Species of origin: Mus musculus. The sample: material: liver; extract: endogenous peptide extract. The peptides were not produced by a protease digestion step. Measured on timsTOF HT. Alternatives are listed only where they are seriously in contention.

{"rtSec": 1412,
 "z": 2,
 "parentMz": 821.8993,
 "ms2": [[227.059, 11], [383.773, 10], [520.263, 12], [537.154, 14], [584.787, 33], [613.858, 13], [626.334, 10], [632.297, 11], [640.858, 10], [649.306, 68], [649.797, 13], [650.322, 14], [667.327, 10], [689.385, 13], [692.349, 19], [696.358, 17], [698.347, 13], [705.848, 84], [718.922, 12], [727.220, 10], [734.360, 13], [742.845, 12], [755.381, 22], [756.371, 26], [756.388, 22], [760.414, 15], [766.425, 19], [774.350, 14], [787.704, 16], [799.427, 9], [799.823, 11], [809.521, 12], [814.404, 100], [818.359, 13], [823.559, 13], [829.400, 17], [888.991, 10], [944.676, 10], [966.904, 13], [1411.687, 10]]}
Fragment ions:
ion	m/z
y7	829.40
b8	814.40
b10(2+)	520.26
b11(2+)	584.79
b12(2+)	649.31
b13(2+)	705.85
b14(2+)	755.38
internal PQEELV	696.36
Putative peptide: RSPSASDLPQEELVD
Confidence: fairly confident
Close rivals: none found
Modifications: none
Formula: C68H111N19O28
Mass error: -0.3 ppm
Matched intensity: 46%
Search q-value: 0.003
From protein: Complement factor I (Cfi, Q61129)
Taxon: Mus musculus